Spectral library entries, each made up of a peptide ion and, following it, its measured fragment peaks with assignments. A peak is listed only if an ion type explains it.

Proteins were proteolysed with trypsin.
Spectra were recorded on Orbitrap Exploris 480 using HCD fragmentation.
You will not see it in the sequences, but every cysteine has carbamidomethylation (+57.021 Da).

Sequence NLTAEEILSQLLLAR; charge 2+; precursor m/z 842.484
[175.118,0.27] y_1+,[200.139,0.68] a_2+,[201.122,0.14] int(LS),[228.134,0.68] b_2+,[246.155,0.20] y_2+,[311.170,0.23] b_3-H2O+,[329.182,0.16] b_3+,[359.240,0.32] y_3+,[382.208,0.30] b_4-H2O+,[472.321,0.16] y_4+,
[585.404,0.17] y_5+,[658.303,0.25] b_6+,[713.466,0.22] y_6+,[800.497,1.00] y_7+,[913.586,0.94] y_8+,[1026.667,0.47] y_9+,[1155.704,0.45] y_10+,[1284.752,0.63] y_11+,[1355.792,0.51] y_12+,[1456.847,0.48] y_13+
Confidence: very strong

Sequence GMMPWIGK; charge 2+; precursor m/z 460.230
[104.053,0.92] imm M,[129.102,0.19] y_1-H2O+,[130.087,0.05] y_1-NH3+,[147.113,0.13] y_1+,[159.092,0.09] imm W,[161.074,0.57] a_2+,[189.069,0.42] b_2+,[204.134,0.19] y_2+,[300.678,0.09] y_5++,[317.219,0.28] y_3+,
[366.198,0.06] y_6++,[397.223,0.16] int(PWI),[415.183,0.07] int(MPW),[503.299,0.14] y_4+,[528.265,0.06] int(MPWI),[600.350,1.00] y_5+,[731.391,0.38] y_6+
Confidence: very strong

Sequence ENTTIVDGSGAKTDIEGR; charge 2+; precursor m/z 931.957
[175.119,0.06] y_1+,[215.138,0.03] int(TI),[226.082,0.03] b_2-H2O+,[232.139,0.20] y_2+,[244.092,0.11] b_2+,[327.131,0.11] b_3-H2O+,[344.156,0.03] y_3-NH3+,[345.140,0.09] b_3+,[361.182,0.09] y_3+,[428.176,0.43] b_4-H2O+,
[446.185,0.21] b_4+,[457.240,0.04] y_4-NH3+,[474.266,0.23] y_4+,[531.276,0.08] a_5+,[541.259,0.37] b_5-H2O+,[545.777,0.05] y_11++,[559.270,0.15] b_5+,[589.294,0.07] y_5+,[603.288,0.06] y_12++,[640.331,0.08] b_6-H2O+,
[641.320,0.07] b_6-NH3+,[652.827,0.07] y_13++,[658.341,0.05] b_6+,[690.342,0.15] y_6+,[709.368,0.09] y_14++,[773.373,0.09] b_7+,[818.434,0.12] y_7+,[867.436,0.08] y_17++,[889.481,0.09] y_8+,[922.950,0.47] parent-H2O++,
[946.495,0.23] y_9+,[1033.528,0.12] y_10+,[1045.480,0.04] b_11+,[1090.547,0.74] y_11+,[1187.571,0.03] y_12-H2O+,[1188.553,0.04] y_12-NH3+,[1205.573,0.87] y_12+,[1286.634,0.04] y_13-H2O+,[1287.636,0.04] y_13-H2O+ isotope,[1304.643,1.00] y_13+,
[1389.646,0.09] b_14+,[1417.732,0.23] y_14+,[1518.764,0.10] y_15+,[1631.778,0.05] b_16+
Confidence: very strong

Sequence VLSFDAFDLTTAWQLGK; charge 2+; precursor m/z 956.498
[120.081,0.82] imm F,[147.112,0.33] y_1+,[185.165,0.89] a_2+,[204.134,0.64] y_2+,[213.161,0.74] b_2+,[235.109,0.37] int(SF),[282.182,0.42] b_3-H2O+,[317.221,0.45] y_3+,[350.132,0.41] int(SFD),[803.441,0.51] y_7+,
[904.485,0.79] y_8+,[1132.598,1.00] y_10+,[1279.661,0.73] y_11+,[1350.678,0.43] y_12+,[1465.730,0.52] y_13+,[1699.845,0.72] y_15+
Confidence: very strong

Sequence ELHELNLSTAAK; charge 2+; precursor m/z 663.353
[102.055,0.08] a_1+,[110.071,0.50] imm H,[129.102,0.30] y_1-H2O+,[130.086,0.13] y_1-NH3+,[147.113,0.42] y_1+,[155.081,0.08] int(TA-H2O),[173.092,0.25] int(TA),[215.139,0.20] a_2+,[218.150,0.24] y_2+,[267.108,0.13] int(HE),
[289.186,0.10] y_3+,[362.182,0.22] b_3-H2O+,[380.192,0.47] b_3+,[477.266,0.12] y_5+,[491.225,0.18] b_4-H2O+,[509.232,0.20] b_4+,[542.292,1.00] y_10++,[590.354,0.09] y_6+,[598.835,0.10] y_11++,[604.313,0.06] b_5-H2O+,
[622.318,0.11] b_5+,[654.352,0.74] parent-H2O++,[704.391,0.28] y_7+,[736.360,0.06] b_6+,[817.476,0.51] y_8+,[831.438,0.08] b_7-H2O+,[946.519,0.68] y_9+,[1083.574,0.17] y_10+
Confidence: very strong

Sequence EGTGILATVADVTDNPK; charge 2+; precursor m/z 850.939
[129.103,0.05] y_1-H2O+,[143.118,0.06] int(GI-CO),[171.113,0.05] int(GI),[244.165,0.17] y_2+,[270.109,0.08] b_3-H2O+,[272.159,0.06] int(TGI),[327.129,0.33] b_4-H2O+,[329.182,0.09] int(GTGI),[345.141,0.22] b_4+,[358.208,0.14] y_3+,
[430.229,0.39] a_5+,[440.214,0.42] b_5-H2O+,[458.224,0.27] b_5+,[473.236,0.06] y_4+,[543.314,0.13] a_6+,[553.298,0.26] b_6-H2O+,[571.310,0.13] b_6+,[574.282,0.17] y_5+,[614.353,0.06] a_7+,[624.334,0.14] b_7-H2O+,
[642.345,0.08] b_7+,[673.353,0.15] y_6+,[725.383,0.09] b_8-H2O+,[788.379,0.23] y_7+,[824.455,0.06] b_9-H2O+,[859.414,0.65] y_8+,[958.482,0.46] y_9+,[1059.531,0.82] y_10+,[1112.556,0.09] y_11-H2O+,[1130.568,1.00] y_11+,
[1225.639,0.09] y_12-H2O+,[1243.653,0.98] y_12+,[1356.738,0.05] y_13+,[1357.730,0.05] y_13+ isotope,[1413.760,0.06] y_14+
Confidence: very strong